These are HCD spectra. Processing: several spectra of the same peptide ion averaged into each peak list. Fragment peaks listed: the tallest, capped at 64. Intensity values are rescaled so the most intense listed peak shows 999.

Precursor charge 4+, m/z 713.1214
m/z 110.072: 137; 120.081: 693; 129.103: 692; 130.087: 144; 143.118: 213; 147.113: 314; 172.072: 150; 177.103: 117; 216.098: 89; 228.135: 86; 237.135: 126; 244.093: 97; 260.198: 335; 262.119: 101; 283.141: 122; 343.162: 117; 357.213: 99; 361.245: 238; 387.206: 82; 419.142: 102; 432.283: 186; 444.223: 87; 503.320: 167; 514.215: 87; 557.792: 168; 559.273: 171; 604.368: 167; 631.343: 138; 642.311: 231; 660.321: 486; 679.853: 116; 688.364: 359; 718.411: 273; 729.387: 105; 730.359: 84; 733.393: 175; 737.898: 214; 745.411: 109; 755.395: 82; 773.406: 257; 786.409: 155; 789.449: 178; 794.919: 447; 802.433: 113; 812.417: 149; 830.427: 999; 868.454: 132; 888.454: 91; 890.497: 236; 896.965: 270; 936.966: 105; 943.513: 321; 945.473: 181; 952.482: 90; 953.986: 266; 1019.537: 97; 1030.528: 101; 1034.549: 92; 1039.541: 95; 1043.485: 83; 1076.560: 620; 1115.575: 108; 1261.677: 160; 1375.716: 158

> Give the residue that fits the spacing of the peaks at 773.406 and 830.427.
Peak-to-peak difference 57.021; matches glycine (G), residue mass 57.021.

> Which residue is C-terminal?
Lysine, i.e. K.

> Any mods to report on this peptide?
Modifications to report: none.

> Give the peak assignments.
y1 +K (147.11); y2 +L (260.20); y3 +T (361.25); y4 +A (432.28); y5 +A (503.32); y6 +T (604.37); y7 +N (718.41); y8 +A (789.45); y9 +T (890.50); y10 +E (1019.54); y11 +G (1076.56); y17^2 (868.45); y18^2 +G (896.97); y19^2 +N (953.99); b3 +KID (357.21); b5 +SD (559.27); b6 +T (660.32); b7 +L (773.41); b7^2 (387.21); b8 +G (830.43); b9 +L (943.51); b11^2 +NG (557.79); y1-H2O (129.10); y1-NH3 (130.09); y18-NH3^2 (888.45); y19-NH3^2 (945.47); y21-NH3^2 (1030.53); b6-H2O (642.31); b7-H2O (755.40); b8-H2O (812.42); b10-H2O (1039.54); a7 (745.41); a8 (802.43); int NG (172.07); int NT (216.10); int LN (228.14); int FN (262.12); int DSDT (419.14); immonium F (120.08)

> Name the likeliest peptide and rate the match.
KIDSDTLGLNGFNVNGKGETANTAATLK (confidence 99%)

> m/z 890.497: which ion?
The peak at m/z 890.497 belongs to y9, i.e. the last 9 residues (TANTAATLK), charge 1+.

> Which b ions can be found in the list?
b3, b5, b6, b7, b8, b9 and b11.